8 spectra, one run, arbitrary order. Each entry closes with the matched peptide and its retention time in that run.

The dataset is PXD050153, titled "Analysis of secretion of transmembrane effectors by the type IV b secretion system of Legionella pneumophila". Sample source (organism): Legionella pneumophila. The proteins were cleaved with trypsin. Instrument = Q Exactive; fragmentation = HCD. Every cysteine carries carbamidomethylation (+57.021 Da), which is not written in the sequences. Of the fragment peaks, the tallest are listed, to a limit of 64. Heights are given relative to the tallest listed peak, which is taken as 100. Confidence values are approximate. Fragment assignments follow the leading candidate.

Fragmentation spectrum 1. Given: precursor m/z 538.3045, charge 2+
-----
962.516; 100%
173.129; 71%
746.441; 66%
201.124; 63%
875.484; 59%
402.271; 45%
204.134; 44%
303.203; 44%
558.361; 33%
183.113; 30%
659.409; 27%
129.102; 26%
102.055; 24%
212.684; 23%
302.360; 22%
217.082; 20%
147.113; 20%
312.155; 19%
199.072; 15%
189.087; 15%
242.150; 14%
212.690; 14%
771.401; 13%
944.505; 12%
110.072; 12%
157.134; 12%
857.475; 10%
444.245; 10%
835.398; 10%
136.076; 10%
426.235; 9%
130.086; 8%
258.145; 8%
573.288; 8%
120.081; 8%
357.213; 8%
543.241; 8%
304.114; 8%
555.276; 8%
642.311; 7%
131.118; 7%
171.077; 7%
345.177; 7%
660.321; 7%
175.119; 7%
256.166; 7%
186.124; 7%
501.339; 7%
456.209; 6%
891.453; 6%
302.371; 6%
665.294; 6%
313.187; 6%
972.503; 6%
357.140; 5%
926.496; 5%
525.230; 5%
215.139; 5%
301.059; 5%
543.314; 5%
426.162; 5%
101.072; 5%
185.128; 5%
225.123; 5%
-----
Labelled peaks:
147.113,y1
204.134,y2
303.203,y3
402.271,y4
501.339,y5
558.361,y6
659.409,y7
746.441,y8
875.484,y9
962.516,y10
201.124,b2
129.102,y1-H2O
130.086,y1-NH3
186.124,y2-H2O
857.475,y9-H2O
944.505,y10-H2O
183.113,b2-H2O
312.155,b3-H2O
173.129,a2
171.077,internal ST-H2O
189.087,internal ST
199.072,internal SE-H2O
217.082,internal SE
256.166,internal GVV
258.145,internal TGV
304.114,internal SES
345.177,internal STGV
357.213,internal TGVV
102.055,imm(E)
Call: ISESTGVVVGK [high]
RT: 16.1 min

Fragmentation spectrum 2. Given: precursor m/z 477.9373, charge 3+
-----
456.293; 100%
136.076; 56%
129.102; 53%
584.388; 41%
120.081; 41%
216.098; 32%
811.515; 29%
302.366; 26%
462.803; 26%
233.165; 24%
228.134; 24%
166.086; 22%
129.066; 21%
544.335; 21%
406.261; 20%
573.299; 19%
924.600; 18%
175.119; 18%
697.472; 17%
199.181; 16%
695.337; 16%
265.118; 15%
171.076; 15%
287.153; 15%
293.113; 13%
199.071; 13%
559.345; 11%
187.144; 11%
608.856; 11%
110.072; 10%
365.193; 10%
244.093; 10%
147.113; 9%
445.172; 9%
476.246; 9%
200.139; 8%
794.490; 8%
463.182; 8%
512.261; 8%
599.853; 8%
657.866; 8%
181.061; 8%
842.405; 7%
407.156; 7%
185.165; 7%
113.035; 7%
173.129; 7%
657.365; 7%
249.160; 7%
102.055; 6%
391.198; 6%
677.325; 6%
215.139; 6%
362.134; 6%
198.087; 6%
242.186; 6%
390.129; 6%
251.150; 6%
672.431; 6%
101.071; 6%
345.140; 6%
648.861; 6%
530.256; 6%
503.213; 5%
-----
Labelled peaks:
175.119,y1
456.293,y4
584.388,y5
697.472,y6
811.515,y7
406.261,y7²⁺
924.600,y8
462.803,y8²⁺
544.335,y9²⁺
608.856,y10²⁺
216.098,b2
345.140,b3
794.490,y7-NH3
599.853,y10-H2O²⁺
657.365,y11-NH3²⁺
198.087,b2-H2O
199.071,b2-NH3
200.139,internal LN-CO
228.134,internal LN
242.186,internal IK
244.093,internal NE
265.118,internal EY-CO
293.113,internal EY
391.198,internal YLN
407.156,internal NEY
102.055,imm(E)
136.076,imm(Y)
657.866,y11-NH3²⁺ 13C
Call: TNEYLNIKPAIR [high]
RT: 26.4 min

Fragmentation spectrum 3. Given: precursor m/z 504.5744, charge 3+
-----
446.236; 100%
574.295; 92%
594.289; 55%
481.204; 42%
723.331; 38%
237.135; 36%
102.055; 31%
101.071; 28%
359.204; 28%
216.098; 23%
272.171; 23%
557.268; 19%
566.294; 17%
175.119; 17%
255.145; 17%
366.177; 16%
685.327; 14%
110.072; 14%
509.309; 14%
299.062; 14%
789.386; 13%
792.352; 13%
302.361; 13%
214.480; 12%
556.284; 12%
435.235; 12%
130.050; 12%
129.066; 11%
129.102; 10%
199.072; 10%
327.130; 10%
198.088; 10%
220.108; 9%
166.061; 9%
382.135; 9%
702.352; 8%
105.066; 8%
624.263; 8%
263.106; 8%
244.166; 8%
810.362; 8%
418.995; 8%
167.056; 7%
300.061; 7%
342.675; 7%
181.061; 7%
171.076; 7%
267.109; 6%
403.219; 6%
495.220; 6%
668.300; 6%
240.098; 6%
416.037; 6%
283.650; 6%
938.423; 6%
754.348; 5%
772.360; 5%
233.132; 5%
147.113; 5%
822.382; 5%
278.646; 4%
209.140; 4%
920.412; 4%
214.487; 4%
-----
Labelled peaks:
175.119,y1
272.171,y2
359.204,y3
446.236,y4
574.295,y5
702.352,y6
789.386,y7
237.135,b2
366.177,b3
481.204,b4
594.289,b5
723.331,b6
810.362,b7
938.423,b8
255.145,y2-NH3
556.284,y5-H2O
557.268,y5-NH3
278.646,y5-H2O²⁺
685.327,y6-NH3
342.675,y6-H2O²⁺
772.360,y7-NH3
792.352,b7-H2O
920.412,b8-H2O
209.140,a2
566.294,a5
198.088,internal SQ-H2O
216.098,internal SQ
267.109,internal HE
382.135,internal HED
495.220,internal HEDI
101.071,imm(Q)
102.055,imm(E)
110.072,imm(H)
Call: VHEDIESQQSSPR [high]
RT: 9.6 min

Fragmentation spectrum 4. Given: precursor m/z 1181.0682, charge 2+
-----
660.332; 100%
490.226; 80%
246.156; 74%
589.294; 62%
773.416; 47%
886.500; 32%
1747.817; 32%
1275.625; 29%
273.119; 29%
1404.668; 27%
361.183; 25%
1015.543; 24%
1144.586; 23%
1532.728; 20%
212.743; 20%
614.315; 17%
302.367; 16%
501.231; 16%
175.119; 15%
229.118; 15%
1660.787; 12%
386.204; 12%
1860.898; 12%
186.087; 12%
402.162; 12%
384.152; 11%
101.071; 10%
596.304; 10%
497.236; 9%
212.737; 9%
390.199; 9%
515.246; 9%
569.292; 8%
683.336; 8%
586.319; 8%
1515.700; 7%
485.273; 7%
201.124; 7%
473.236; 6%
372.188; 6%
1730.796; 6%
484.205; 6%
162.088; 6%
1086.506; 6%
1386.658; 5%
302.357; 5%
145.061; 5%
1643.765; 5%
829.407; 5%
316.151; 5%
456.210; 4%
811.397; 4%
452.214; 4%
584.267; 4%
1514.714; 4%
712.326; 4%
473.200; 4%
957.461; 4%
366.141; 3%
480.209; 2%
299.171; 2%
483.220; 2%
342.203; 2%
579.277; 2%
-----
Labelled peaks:
175.119,y1
246.156,y2
361.183,y3
490.226,y4
589.294,y5
660.332,y6
773.416,y7
886.500,y8
1015.543,y9
1144.586,y10
1275.625,y11
1404.668,y12
1532.728,y13
1660.787,y14
1747.817,y15
1860.898,y16
229.118,b2
316.151,b3
501.231,b5
614.315,b6
829.407,b8
957.461,b9
1086.506,b10
473.200,y4-NH3
1386.658,y12-H2O
1514.714,y13-H2O
1515.700,y13-NH3
1643.765,y14-NH3
1730.796,y15-NH3
483.220,b5-H2O
484.205,b5-NH3
596.304,b6-H2O
683.336,b7-H2O
811.397,b8-H2O
201.124,a2
473.236,a5
586.319,a6
145.061,internal SG
186.087,internal GQ
273.119,internal SGQ
299.171,internal GQL
386.204,internal SGQL
402.162,internal ESGQ
101.071,imm(Q)
Call: VESGQLSQQEMEELLAVEDAR [high]
RT: 42.2 min

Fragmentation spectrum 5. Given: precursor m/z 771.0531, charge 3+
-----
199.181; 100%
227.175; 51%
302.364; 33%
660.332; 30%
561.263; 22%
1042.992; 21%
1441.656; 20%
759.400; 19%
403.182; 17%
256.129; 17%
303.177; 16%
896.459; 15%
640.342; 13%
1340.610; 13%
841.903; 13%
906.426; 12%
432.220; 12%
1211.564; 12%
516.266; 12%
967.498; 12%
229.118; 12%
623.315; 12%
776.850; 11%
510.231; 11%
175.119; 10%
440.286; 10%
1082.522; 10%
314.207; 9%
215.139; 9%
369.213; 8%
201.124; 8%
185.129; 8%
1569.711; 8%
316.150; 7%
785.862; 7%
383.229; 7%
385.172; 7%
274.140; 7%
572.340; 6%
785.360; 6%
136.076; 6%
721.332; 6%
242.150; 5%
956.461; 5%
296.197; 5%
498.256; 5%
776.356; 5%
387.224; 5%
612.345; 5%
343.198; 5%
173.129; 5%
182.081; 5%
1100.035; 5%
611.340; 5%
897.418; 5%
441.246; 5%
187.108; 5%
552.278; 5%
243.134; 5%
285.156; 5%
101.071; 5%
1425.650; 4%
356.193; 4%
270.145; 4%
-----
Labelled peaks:
175.119,y1
303.177,y2
432.220,y3
561.263,y4
660.332,y5
759.400,y6
896.459,y7
967.498,y8
1082.522,y9
1211.564,y10
1340.610,y11
1441.656,y12
721.332,y12²⁺
1569.711,y13
785.360,y13²⁺
841.903,y14²⁺
906.426,y15²⁺
1042.992,y18²⁺
227.175,b2
314.207,b3
776.356,y13-H2O²⁺
776.850,y13-NH3²⁺
897.418,y15-H2O²⁺
296.197,b3-H2O
383.229,b4-H2O
611.340,b6-H2O
199.181,a2
173.129,internal LS-CO
187.108,internal SV
201.124,internal LS
215.139,internal EI-CO
229.118,internal VE
242.150,internal IQ
243.134,internal EI
256.129,internal SSV-H2O
274.140,internal SSV
316.150,internal SVE
343.198,internal IQT
387.224,internal LSSV
403.182,internal SSVE
101.071,imm(Q)
785.862,y13²⁺ 13C
Call: ILSSVEIQTEEDAHVVEEQR [high]
RT: 31.2 min

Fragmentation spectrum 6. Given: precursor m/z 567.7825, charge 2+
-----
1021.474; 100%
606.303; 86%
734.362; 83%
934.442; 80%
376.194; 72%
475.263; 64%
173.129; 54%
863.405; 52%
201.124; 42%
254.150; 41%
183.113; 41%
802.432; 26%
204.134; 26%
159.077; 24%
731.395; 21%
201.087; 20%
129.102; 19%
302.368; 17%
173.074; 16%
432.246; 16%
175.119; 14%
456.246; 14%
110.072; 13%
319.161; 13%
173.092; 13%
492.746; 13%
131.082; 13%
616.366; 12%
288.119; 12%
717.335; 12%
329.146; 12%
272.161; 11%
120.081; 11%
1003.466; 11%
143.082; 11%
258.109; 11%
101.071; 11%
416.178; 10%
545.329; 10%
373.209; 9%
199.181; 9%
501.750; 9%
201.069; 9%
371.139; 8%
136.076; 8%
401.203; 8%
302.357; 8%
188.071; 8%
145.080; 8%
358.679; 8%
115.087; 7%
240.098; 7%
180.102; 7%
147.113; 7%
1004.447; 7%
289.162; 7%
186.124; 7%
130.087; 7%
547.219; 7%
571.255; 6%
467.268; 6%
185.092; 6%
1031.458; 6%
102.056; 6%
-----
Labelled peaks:
175.119,y1
289.162,y2
376.194,y3
475.263,y4
606.303,y5
734.362,y6
863.405,y7
934.442,y8
1021.474,y9
201.124,b2
272.161,b3
401.203,b4
717.335,y6-NH3
358.679,y6-H2O²⁺
1003.466,y9-H2O
1004.447,y9-NH3
183.113,b2-H2O
254.150,b3-H2O
173.129,a2
373.209,a4
131.082,internal SA-CO
159.077,internal SA
173.092,internal AE-CO
201.087,internal AE
240.098,internal EQ-H2O
258.109,internal EQ
288.119,internal SAE
329.146,internal AEQ
416.178,internal SAEQ
101.071,imm(Q)
102.056,imm(E)
Call: ISAEQMVSNR [high]
RT: 19.6 min

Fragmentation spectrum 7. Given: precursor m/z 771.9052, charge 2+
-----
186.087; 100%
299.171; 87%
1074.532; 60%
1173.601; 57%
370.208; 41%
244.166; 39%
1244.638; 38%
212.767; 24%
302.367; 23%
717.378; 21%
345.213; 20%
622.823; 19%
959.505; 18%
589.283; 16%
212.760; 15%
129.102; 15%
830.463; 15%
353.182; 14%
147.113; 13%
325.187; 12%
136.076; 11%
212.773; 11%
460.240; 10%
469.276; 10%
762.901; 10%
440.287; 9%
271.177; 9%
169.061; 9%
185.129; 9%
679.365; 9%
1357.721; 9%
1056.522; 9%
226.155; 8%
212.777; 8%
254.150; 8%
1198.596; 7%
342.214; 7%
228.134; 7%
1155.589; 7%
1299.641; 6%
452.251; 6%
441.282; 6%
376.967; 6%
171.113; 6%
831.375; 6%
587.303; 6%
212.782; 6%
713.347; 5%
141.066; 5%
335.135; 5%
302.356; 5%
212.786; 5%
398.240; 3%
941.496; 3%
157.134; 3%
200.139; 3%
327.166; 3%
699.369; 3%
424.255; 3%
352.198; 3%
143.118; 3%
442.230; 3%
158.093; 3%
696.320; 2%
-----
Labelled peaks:
147.113,y1
244.166,y2
345.213,y3
460.240,y4
589.283,y5
717.378,y6
830.463,y7
959.505,y8
1074.532,y9
1173.601,y10
587.303,y10²⁺
1244.638,y11
622.823,y11²⁺
1357.721,y12
679.365,y12²⁺
186.087,b2
299.171,b3
370.208,b4
469.276,b5
713.347,b7
1198.596,b11
1299.641,b12
129.102,y1-H2O
226.155,y2-H2O
442.230,y4-H2O
699.369,y6-H2O
941.496,y8-H2O
1056.522,y9-H2O
1155.589,y10-H2O
169.061,b2-NH3
352.198,b4-H2O
353.182,b4-NH3
452.251,b5-NH3
696.320,b7-NH3
158.093,a2
271.177,a3
342.214,a4
441.282,a5
762.901,precursor-H2O²⁺
143.118,internal AV-CO
157.134,internal LA-CO
171.113,internal AV
185.129,internal LA
200.139,internal NL-CO
228.134,internal NL
398.240,internal NLAV
Call: ANLAVDEIKEDTPK [high]
RT: 23.4 min

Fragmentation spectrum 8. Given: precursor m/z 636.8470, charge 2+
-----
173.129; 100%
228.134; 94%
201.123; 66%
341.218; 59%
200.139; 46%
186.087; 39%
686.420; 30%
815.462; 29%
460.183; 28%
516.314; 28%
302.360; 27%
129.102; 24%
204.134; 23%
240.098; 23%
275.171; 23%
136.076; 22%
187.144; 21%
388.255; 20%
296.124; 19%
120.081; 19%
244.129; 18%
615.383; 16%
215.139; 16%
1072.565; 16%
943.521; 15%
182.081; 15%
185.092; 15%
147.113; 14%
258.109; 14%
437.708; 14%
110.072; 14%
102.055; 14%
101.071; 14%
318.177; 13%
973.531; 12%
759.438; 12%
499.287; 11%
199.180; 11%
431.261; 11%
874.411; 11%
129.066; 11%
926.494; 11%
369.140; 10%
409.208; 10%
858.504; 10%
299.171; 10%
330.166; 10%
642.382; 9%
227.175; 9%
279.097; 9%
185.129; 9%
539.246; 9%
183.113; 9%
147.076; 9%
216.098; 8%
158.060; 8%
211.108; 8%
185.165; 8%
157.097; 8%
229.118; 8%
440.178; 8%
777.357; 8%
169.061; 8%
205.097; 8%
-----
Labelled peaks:
147.113,y1
204.134,y2
275.171,y3
388.255,y4
516.314,y5
615.383,y6
686.420,y7
815.462,y8
943.521,y9
1072.565,y10
201.123,b2
330.166,b3
129.102,y1-H2O
499.287,y5-NH3
926.494,y9-NH3
183.113,b2-H2O
173.129,a2
299.171,internal AVQ
341.218,internal VQL
101.071,imm(Q)
102.055,imm(E)
Call: SLEQEAVQLAGK [high]
RT: 31.3 min